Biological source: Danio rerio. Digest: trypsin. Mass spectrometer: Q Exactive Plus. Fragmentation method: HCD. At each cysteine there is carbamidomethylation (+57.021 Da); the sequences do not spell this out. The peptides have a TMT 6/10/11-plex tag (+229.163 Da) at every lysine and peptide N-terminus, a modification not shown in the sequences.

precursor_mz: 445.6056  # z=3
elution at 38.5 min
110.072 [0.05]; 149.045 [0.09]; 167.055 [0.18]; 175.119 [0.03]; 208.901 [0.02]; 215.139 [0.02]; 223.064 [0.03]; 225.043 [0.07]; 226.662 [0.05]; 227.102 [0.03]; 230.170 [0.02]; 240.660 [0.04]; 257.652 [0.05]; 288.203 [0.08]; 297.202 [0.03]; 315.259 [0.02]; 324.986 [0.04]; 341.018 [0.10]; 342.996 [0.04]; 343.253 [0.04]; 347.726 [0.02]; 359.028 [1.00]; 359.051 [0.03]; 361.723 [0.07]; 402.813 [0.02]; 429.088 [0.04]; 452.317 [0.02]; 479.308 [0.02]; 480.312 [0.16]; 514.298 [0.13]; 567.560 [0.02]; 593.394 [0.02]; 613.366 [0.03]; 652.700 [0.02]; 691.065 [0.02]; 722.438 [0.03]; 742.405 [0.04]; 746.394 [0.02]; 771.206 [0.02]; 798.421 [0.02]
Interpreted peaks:
110.07 H immonium
175.12 y(1)
230.17 intact tag
240.66 b(2)²⁺
257.65 y(4)²⁺
288.20 y(2)
297.20 b(3)²⁺
315.26 a(1)
343.25 b(1)
361.72 b(4)²⁺
452.32 a(2)
480.31 b(2)
514.30 y(4)
593.39 b(3)
613.37 y(5)
722.44 b(4)
742.41 y(6)
Top candidate: LHLEVPELR (confidence 99%)
Chemical formula: C58[13C]4H104N15[15N]O16
Error: +2.2 ppm
Matched intensity: 32%
Bond coverage: 7 of 8
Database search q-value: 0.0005
From protein: Caveolae-associated protein 1b (cavin1b, A6NA21)
Protein positions: 9-17
Organism: Danio rerio
Observed mass: 1333.795 Da
Order not shown by the fragments: P6-E7